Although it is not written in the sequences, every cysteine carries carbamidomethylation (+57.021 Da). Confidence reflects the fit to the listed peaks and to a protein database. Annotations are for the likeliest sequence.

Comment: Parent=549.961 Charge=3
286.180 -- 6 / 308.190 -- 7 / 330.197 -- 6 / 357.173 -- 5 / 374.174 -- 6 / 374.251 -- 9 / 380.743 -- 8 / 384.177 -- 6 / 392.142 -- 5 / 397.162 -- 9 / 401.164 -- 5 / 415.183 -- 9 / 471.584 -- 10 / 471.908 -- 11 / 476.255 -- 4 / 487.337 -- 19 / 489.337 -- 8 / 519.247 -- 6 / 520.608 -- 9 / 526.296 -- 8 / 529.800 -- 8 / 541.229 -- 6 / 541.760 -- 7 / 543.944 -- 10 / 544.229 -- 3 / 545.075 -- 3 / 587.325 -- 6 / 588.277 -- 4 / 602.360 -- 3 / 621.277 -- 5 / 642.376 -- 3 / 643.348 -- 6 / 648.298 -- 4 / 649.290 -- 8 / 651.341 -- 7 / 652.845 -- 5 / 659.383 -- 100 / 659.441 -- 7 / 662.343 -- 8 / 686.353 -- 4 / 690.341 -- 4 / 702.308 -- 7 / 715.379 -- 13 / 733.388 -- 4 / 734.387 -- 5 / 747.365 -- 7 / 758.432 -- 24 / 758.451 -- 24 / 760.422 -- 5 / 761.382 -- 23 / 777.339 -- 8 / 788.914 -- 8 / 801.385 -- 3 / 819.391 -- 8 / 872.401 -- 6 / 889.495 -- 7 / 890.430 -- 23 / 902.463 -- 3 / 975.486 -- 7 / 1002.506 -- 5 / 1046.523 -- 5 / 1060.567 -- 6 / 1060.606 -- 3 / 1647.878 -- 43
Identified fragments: y3 +AKR at 374.251; y4 +I at 487.337; y5 +D at 602.360; y6 +G at 659.383; y6^2 at 330.197; y7 +V at 758.451; y12^2 at 651.341; y13^2 +K at 715.379; y14^2 +F at 788.914; b4 at 476.255; b6 +N(+0.98)G at 648.298; b7 +I at 761.382; b8 +E at 890.430; b10 +VG at 1046.523; b8-H2O at 872.401; a7 at 733.388; parent at 1647.878; internal EVGD at 401.164; internal EN(+0.98)GI at 415.183
Top hit: AFKEN(+0.98)GIEVGDIAKR
ID confidence: very likely, 85%
Alternatives: something else - long shot, 15%
Modified residues: deamidation on N5
Formula: C72H118N20O24
Intensity explained: 51%
Cleavages seen: 11 of 14
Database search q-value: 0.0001
Organism: Flavobacterium johnsoniae
Observed mass: 1646.861 Da
Residues the ladder does not order: N5-G6, A13-R15

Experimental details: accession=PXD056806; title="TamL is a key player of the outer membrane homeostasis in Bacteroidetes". Species sampled: Flavobacterium johnsoniae. The sample: medium: CYE medium. The enzyme used for digestion was trypsin. MS/MS acquired on timsTOF Pro.